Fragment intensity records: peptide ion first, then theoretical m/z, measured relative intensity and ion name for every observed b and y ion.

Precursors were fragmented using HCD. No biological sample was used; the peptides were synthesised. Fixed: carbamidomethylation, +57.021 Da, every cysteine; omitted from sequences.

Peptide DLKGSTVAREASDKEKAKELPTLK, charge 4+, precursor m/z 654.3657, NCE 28
147.113 154 y1+
229.118 93 b2+
260.197 44 y2+
458.297 76 y4+
514.329 50 y9++
571.381 38 y5+
572.636 109 b16+++
578.850 53 y10++
596.315 71 b17+++
608.320 42 b12++
639.013 52 b18+++
642.898 114 y11++
665.833 122 b13++
700.411 80 y12++
700.424 80 y6+
705.399 52 y19+++
719.722 72 b20+++
734.409 88 y20+++
753.417 999 y21+++
785.755 69 b22+++
794.402 68 b15++
796.115 405 y22+++
823.450 123 b23+++
828.519 70 y7+
899.556 71 y8+
1027.651 37 y9+

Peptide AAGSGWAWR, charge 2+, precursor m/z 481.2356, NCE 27
143.081 363 b2+
175.119 57 y1+
200.103 94 b3+
287.135 47 b4+
309.661 16 y4++
338.172 20 y5++
344.156 20 b5+
361.198 98 y2+
381.688 31 y6++
410.198 28 y7++
432.235 234 y3+
445.717 43 y8++
530.236 22 b6+
601.273 15 b7+
618.315 163 y4+
675.336 384 y5+
762.368 180 y6+
819.390 999 y7+
890.427 84 y8+

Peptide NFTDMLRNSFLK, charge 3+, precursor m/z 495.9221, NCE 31
147.113 217 y1+
260.197 88 y2+
262.119 67 b2+
363.166 8 b3+
382.724 61 y6++
407.265 18 y3+
439.266 107 y7++
494.297 17 y4+
504.787 305 y8++
562.300 709 y9++
608.340 32 y5+
612.824 999 y10++
670.327 8 b11++
686.358 223 y11++
764.441 15 y6+
877.525 19 y7+
1008.566 11 y8+

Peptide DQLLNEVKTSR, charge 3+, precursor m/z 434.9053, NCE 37
175.119 243 y1+
244.093 898 b2+
246.150 75 y4++
262.151 202 y2+
295.685 149 y5++
357.177 226 b3+
360.206 87 y6++
363.199 769 y3+
417.227 565 y7++
470.261 22 b4+
473.769 381 y8++
491.294 999 y4+
530.311 67 y9++
590.362 837 y5+
719.405 550 y6+
833.448 974 y7+
946.532 103 y8+

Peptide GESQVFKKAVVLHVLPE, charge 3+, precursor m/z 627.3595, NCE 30
148.060 27 y1+
187.071 63 b2+
245.113 999 y2+
274.103 14 b3+
358.197 49 y3+
402.162 24 b4+
488.267 15 b9++
501.230 26 b5+
537.801 7 b10++
587.335 4 b11++
594.325 9 y5+
616.890 5 y11++
643.877 21 b12++
648.299 10 b6+
707.409 3 y6+
712.406 153 b13++
761.941 167 b14++
806.477 4 y7+
818.483 152 b15++
847.504 9 y15++
904.489 5 b8+
905.545 5 y8+
975.526 4 b9+
1074.594 5 b10+
1173.663 4 b11+
1286.747 10 b12+

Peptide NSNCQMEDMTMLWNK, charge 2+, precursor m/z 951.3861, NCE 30
147.113 138 y1+
202.082 381 b2+
261.156 743 y2+
316.125 244 b3+
447.235 999 y3+
476.156 266 b4+
560.319 583 y4+
604.214 97 b5+
691.360 356 y5+
735.255 71 b6+
792.407 373 y6+
793.827 63 y12++
864.297 26 b7+
923.448 264 y7+
979.324 58 b8+
1038.475 550 y8+
1110.365 16 b9+
1167.517 653 y9+
1211.413 24 b10+
1298.558 710 y10+
1426.616 215 y11+
1586.647 187 y12+

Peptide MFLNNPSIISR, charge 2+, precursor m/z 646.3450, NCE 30
175.119 216 y1+
262.151 51 y2+
279.116 482 b2+
375.235 66 y3+
392.200 80 b3+
575.351 57 y5+
672.404 999 y6+
786.447 395 y7+
900.490 629 y8+
1013.574 423 y9+
1160.642 49 y10+

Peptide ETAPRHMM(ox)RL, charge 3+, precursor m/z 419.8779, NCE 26
132.102 21 y1+
231.098 61 b2+
283.643 43 y4++
352.173 49 y5++
430.223 140 y6++
435.238 77 y3+
478.749 999 y7++
514.268 994 y8++
563.766 37 b9++
564.792 508 y9++
566.279 135 y4+
703.338 41 y5+

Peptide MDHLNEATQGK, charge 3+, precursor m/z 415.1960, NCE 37
147.113 495 y1+
204.134 999 y2+
306.134 76 b5++
332.193 269 y3+
384.134 877 b3+
433.241 680 y4+
497.218 292 b4+
504.278 235 y5+
611.261 314 b5+
633.320 88 y6+
740.303 173 b6+
860.447 79 y8+

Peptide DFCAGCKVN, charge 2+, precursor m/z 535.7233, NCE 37
133.061 999 y1+
232.129 134 y2+
263.103 562 b2+
324.660 44 y6++
360.224 520 y3+
404.676 90 y7++
423.133 480 b3+
494.170 60 b4+
520.255 187 y4+
551.192 72 b5+
648.313 650 y6+
711.223 30 b6+
808.344 247 y7+
938.386 61 b8+

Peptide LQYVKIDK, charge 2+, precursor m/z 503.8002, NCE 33
147.113 421 y1+
242.150 935 b2+
262.140 153 y2+
375.224 211 y3+
383.229 59 y6++
405.213 163 b3+
447.258 213 y7++
602.387 188 y5+
765.451 999 y6+
860.488 44 b7+
893.509 108 y7+